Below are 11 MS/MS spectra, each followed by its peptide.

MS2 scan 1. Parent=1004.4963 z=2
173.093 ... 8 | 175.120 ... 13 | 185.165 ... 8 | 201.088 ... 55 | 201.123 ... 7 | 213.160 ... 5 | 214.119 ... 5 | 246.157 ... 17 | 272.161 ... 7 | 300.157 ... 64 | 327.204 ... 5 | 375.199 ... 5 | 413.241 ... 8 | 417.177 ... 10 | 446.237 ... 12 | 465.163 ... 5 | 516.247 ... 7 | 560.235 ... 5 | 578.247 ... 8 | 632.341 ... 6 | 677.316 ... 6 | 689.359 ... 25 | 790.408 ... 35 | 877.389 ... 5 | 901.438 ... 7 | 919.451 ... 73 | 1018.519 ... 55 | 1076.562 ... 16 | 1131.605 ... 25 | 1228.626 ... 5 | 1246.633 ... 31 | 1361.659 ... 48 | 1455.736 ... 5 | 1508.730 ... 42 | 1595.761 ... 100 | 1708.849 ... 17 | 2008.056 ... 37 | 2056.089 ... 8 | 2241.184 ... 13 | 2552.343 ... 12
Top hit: AEVISFDDLVETGSVAEAR (confident, 99%)
Chemical formula: C86H138N22O33
Cleavages seen: 16 of 18
Precursor neutral mass: 2006.978 Da
Order taken from the database: A1-E2, S14-V15
Peaks accounted for:
ion	m/z
y1	175.12
y2	246.16
y3	375.20
y4	446.24
y6	632.34
y7	689.36
y8	790.41
y9	919.45
y10	1018.52
y11	1131.61
y12	1246.63
y13	1361.66
y14	1508.73
y15	1595.76
y16	1708.85
b2	201.09
b3	300.16
b4	413.24
b8	877.39
y9-18	901.44
y12-18	1228.63
a2	173.09
a3	272.16
internal VI-28	185.17
internal IS	201.12
internal VI	213.16
internal SFDD	465.16

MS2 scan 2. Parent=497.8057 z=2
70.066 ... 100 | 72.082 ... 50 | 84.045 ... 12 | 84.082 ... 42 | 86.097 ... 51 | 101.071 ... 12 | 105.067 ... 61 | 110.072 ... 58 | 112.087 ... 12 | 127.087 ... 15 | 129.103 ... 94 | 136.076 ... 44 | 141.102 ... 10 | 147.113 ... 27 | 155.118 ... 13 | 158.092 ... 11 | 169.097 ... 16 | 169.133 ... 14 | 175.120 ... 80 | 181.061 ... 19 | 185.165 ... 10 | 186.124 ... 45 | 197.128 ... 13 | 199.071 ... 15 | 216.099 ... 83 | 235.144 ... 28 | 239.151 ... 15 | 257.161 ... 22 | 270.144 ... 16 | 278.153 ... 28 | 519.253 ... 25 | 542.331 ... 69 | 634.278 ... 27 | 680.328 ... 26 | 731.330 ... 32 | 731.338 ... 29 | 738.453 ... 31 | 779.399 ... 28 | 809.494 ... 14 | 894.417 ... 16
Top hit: GKAPVPALGGK (fairly confident, 90%)
Chemical formula: C45H79N13O12
Cleavages seen: 4 of 10
Precursor neutral mass: 993.597 Da
Order taken from the database: G1-K2, P4-V5, P6-G10
Peaks accounted for:
ion	m/z
y1	147.11
y6	542.33
y8	738.45
y9	809.49
b2	186.12
b3	257.16
y1-18	129.10
b2-17	169.10
b3-18	239.15
P immonium	70.07
V immonium	72.08
K-17 immonium	84.08
L/I immonium	86.10

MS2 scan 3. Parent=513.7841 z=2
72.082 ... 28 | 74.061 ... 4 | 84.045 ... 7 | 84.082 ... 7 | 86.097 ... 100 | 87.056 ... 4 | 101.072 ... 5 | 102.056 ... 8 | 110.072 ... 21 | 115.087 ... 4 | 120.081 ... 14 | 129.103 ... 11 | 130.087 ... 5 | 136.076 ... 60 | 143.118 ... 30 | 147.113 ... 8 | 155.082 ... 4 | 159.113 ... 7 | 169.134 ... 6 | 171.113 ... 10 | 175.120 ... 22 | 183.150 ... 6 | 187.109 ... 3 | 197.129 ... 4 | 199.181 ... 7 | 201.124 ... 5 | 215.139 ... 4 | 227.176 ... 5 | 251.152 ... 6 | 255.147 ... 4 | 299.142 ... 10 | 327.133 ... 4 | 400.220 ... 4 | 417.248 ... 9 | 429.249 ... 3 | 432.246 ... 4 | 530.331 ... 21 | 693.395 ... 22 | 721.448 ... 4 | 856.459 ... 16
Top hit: GLYYLLER (confident, 99%)
Chemical formula: C49H75N11O13
Cleavages seen: 5 of 7
Precursor neutral mass: 1025.554 Da
Order taken from the database: G1-L2, L6-E7
Peaks accounted for:
ion	m/z
y1	175.12
y3	417.25
y4	530.33
y5	693.40
y6	856.46
b2	171.11
y3-17	400.22
a2	143.12
internal LL-28	199.18
internal LL	227.18
internal YY-28	299.14
internal YY	327.13
E-18 immonium	84.05
L/I immonium	86.10
E immonium	102.06
Y immonium	136.08

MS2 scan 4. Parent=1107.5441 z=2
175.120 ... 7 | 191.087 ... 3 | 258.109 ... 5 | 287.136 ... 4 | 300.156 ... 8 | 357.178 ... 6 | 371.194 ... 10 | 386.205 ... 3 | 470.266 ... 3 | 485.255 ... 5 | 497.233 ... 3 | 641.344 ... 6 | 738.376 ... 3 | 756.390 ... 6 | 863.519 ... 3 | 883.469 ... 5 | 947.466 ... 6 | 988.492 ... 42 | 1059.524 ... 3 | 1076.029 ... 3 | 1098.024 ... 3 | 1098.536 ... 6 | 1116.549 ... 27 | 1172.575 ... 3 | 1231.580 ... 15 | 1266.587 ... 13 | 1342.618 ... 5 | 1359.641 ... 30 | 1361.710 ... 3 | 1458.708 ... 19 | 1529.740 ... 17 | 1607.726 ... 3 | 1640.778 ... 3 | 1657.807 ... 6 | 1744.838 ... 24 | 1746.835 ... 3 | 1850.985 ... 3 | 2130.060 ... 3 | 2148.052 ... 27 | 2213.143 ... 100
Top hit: LDAAVSQAVQDGAPSYGVYFR (confident, 99%)
Chemical formula: C99H148N26O32
Cleavages seen: 14 of 20
Precursor neutral mass: 2213.074 Da
Order taken from the database: L1-A3, P14-Y16, G17-V18, Y19-F20
Peaks accounted for:
ion	m/z
y1	175.12
y3	485.26
y5	641.34
y8	988.49
y9	1059.52
y10	1116.55
y11	1231.58
y12	1359.64
y13	1458.71
y14	1529.74
y15	1657.81
y16	1744.84
b3	300.16
b4	371.19
b5	470.27
b8	756.39
b11	1098.54
y12-17	1342.62
y15-17	1640.78
b8-18	738.38
internal DAA	258.11
internal SQA	287.14
internal DAAV	357.18
internal AVSQ	386.21

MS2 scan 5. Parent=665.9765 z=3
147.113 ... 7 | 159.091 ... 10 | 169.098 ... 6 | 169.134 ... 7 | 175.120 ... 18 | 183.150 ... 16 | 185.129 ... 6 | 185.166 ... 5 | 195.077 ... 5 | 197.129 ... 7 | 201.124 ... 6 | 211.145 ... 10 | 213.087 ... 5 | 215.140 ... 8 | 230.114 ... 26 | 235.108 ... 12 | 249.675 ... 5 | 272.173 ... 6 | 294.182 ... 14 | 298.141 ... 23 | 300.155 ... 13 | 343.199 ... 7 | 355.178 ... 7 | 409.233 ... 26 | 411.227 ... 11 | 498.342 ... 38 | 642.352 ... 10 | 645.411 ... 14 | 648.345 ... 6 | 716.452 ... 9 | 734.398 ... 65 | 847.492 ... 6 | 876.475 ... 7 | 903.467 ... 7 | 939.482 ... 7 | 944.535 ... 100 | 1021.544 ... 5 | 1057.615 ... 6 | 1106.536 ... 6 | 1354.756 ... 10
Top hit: AAEGTAM(ox)ELDDC(cam)AFPLLR (fairly confident, 90%)
Chemical formula: C84H134N22O30S2
Cleavages seen: 6 of 17
Precursor neutral mass: 1994.908 Da
Order taken from the database: A1-L9, P15-L17
Peaks accounted for:
ion	m/z
y1	175.12
y4	498.34
y4^2	249.68
y5	645.41
y6	716.45
y7	876.48
y9	1106.54

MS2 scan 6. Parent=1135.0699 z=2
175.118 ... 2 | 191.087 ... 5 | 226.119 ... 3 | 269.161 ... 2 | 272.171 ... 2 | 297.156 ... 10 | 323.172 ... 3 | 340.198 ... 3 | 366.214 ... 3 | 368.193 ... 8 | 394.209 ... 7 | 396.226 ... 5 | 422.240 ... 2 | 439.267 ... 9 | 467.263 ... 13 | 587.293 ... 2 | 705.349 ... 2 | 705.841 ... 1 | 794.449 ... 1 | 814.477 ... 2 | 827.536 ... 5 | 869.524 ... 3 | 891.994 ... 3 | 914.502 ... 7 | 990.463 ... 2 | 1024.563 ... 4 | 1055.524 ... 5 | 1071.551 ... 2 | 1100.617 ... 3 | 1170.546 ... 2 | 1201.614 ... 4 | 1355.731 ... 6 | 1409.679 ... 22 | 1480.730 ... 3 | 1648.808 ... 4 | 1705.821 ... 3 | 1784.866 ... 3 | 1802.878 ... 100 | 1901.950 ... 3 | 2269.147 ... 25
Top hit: APGAAVPGPAAPAADTTTGHGAGTPR (fairly confident, 90%)
Chemical formula: C96H153N31O33
Cleavages seen: 12 of 25
Precursor neutral mass: 2268.125 Da
Order taken from the database: A1-G3, P9-A10, P12-A14, T16-T24
Peaks accounted for:
ion	m/z
y1	175.12
y2	272.17
y11	1055.52
y12	1170.55
y15	1409.68
y15^2	705.35
y16	1480.73
y18	1648.81
y19	1705.82
y20	1802.88
y21	1901.95
b3	226.12
b4	297.16
b5	368.19
b6	467.26
y20-18	1784.87
a4	269.16
a5	340.20
a6	439.27
p	2269.15
internal PGPA	323.17
internal PGPAA	394.21
internal PGAAV	396.23

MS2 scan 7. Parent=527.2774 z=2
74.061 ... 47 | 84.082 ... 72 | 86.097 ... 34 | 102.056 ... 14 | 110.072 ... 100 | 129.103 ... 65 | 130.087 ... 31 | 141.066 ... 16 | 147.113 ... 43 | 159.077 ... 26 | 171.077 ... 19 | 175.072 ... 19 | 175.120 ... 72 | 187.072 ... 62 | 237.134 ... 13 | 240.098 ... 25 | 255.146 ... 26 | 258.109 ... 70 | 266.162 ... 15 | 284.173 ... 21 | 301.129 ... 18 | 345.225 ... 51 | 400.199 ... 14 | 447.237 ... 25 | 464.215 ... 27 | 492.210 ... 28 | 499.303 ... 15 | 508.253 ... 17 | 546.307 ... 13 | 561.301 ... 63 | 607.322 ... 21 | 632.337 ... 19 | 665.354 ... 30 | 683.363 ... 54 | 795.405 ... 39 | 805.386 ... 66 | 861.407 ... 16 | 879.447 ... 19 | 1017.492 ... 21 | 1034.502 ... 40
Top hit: GEALHVYHK (confident, 99%)
Chemical formula: C48H72N14O13
Cleavages seen: 7 of 8
Precursor neutral mass: 1052.540 Da
Order taken from the database: G1-E2
Peaks accounted for:
ion	m/z
y1	147.11
y2	284.17
y3	447.24
y4	546.31
y5	683.36
b2	187.07
b3	258.11
b5	508.25
b6	607.32
y1-18	129.10
y1-17	130.09
y2-18	266.16
b3-18	240.10
a2	159.08
internal HVY	400.20
K-17 immonium	84.08
L/I immonium	86.10
E immonium	102.06
H immonium	110.07

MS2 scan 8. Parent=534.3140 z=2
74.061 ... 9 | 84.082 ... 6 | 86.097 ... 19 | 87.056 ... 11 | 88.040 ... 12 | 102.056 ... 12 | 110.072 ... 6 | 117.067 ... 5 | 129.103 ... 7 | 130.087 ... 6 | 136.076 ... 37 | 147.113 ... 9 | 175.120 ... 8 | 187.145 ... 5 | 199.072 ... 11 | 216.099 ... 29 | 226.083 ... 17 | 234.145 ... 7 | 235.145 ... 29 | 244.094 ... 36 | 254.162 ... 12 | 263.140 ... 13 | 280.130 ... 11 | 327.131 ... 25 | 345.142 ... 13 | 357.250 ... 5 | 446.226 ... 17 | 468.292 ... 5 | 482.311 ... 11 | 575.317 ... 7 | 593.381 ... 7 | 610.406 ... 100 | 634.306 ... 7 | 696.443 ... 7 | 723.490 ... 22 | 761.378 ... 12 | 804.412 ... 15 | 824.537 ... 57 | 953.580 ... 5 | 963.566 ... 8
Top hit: NETIPRPIK (confident, 99%)
Chemical formula: C47H82N14O14
Cleavages seen: 6 of 8
Precursor neutral mass: 1066.613 Da
Order taken from the database: P5-R6, P7-I8
Peaks accounted for:
ion	m/z
y1	147.11
y3	357.25
y5	610.41
y6	723.49
y7	824.54
y8	953.58
b2	244.09
b3	345.14
y1-18	129.10
y1-17	130.09
y5-17	593.38
y8-18^2	468.29
b2-18	226.08
b3-18	327.13
a1	87.06
a2	216.10
internal PR	254.16
T immonium	74.06
K-17 immonium	84.08
L/I immonium	86.10
E immonium	102.06

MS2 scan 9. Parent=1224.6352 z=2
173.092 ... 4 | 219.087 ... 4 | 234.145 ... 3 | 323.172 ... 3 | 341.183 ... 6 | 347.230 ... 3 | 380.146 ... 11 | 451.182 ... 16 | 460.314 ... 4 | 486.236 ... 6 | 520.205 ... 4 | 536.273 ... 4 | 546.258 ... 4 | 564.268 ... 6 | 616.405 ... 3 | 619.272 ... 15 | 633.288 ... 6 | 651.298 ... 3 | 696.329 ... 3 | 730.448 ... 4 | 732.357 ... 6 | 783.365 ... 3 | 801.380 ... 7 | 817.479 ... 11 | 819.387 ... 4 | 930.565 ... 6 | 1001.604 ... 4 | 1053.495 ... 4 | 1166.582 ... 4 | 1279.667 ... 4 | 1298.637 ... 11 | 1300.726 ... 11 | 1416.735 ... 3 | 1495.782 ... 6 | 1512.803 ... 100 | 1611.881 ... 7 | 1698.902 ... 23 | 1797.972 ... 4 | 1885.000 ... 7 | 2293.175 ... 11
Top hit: ATYDISVSVPDGNQALSNGVLLSK (confident, 99%)
Chemical formula: C106H174N28O38
Cleavages seen: 16 of 23
Precursor neutral mass: 2447.256 Da
Order taken from the database: A1-T2, Y3-D4, P10-D11, G12-Q14, G19-V20, S23-K24
Peaks accounted for:
ion	m/z
y2	234.15
y3	347.23
y4	460.31
y6	616.41
y7	730.45
y8	817.48
y9	930.57
y10	1001.60
y13	1300.73
y15	1512.80
y16	1611.88
y17	1698.90
y18	1797.97
y19	1885.00
b2	173.09
b4	451.18
b5	564.27
b6	651.30
y15-17	1495.78
b5-18	546.26
b6-18	633.29
b7-18	732.36
b8-18	819.39
a5	536.27
internal TYD	380.15

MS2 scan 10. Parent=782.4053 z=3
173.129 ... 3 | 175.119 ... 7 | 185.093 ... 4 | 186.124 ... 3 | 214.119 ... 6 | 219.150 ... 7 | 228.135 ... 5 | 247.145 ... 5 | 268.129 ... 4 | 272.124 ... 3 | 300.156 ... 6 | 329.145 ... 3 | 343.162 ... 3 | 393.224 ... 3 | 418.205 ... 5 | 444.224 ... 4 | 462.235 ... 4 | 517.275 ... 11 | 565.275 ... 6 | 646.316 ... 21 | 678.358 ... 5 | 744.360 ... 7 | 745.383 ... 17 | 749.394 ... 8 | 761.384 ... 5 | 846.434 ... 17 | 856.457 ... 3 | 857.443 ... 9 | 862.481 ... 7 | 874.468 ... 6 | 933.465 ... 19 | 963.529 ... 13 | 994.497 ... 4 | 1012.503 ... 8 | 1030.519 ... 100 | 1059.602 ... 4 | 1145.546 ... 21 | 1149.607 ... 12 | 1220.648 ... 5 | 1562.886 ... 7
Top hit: VFNTLGEILNVDPSTVEVNER (confident, 99%)
Chemical formula: C102H165N27O36
Cleavages seen: 14 of 20
Precursor neutral mass: 2344.194 Da
Order taken from the database: V1-F2, N3-T4, L5-G6, L9-V11, N19-E20
Peaks accounted for:
ion	m/z
y1	175.12
y3	418.21
y4	517.28
y5	646.32
y6	745.38
y7	846.43
y8	933.47
y9	1030.52
y10	1145.55
y15^2	857.44
b2	247.15
b4	462.24
b7	761.38
b8	874.47
y9-18	1012.50
b4-18	444.22
b7-17	744.36
b8-18	856.46
a2	219.15
internal PS	185.09
internal NV-28	186.12
internal NV	214.12
internal LN	228.14
internal LGE	300.16
internal NVD	329.15
internal EVN	343.16

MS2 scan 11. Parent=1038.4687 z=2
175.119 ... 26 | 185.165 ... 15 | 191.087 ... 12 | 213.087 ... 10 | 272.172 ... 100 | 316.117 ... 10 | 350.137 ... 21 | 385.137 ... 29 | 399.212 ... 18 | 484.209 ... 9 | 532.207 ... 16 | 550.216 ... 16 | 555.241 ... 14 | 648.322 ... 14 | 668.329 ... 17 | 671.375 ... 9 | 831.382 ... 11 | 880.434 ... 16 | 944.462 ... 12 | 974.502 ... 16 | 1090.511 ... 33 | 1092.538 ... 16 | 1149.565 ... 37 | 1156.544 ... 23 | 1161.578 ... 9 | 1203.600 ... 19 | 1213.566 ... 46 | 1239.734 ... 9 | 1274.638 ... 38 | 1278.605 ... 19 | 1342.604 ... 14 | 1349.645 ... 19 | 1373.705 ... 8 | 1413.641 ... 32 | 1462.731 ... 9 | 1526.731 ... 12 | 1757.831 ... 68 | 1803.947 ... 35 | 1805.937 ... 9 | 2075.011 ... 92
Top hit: SFDAELAEGPDLAM(ox)VDSHR (confident, 99%)
Chemical formula: C87H134N24O33S
Cleavages seen: 10 of 18
Precursor neutral mass: 2074.923 Da
Order taken from the database: S1-D3, A4-E5, P10-D11, A13-D16, S17-H18
Peaks accounted for:
ion	m/z
y1	175.12
y3	399.21
y7	831.38
y8	944.46
y10	1156.54
y11	1213.57
y12	1342.60
y13	1413.64
y14	1526.73
b3	350.14
b5	550.22
y11-64	1149.57
y12-64	1278.61
y13-64	1349.65
y14-64	1462.73
b5-18	532.21
internal DAE	316.12

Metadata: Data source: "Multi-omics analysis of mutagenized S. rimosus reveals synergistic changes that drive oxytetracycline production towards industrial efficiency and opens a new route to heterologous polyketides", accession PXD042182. The sample under study is from Streptomyces rimosus subsp. rimosus. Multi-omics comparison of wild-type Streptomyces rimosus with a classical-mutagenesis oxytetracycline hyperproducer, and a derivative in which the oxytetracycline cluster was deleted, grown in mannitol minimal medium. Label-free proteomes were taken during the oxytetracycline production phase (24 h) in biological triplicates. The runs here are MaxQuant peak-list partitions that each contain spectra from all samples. The peptides come from proteins digested with trypsin. The data come from Q Exactive HF. Charge deconvolution was applied to those fragments whose charge was readable.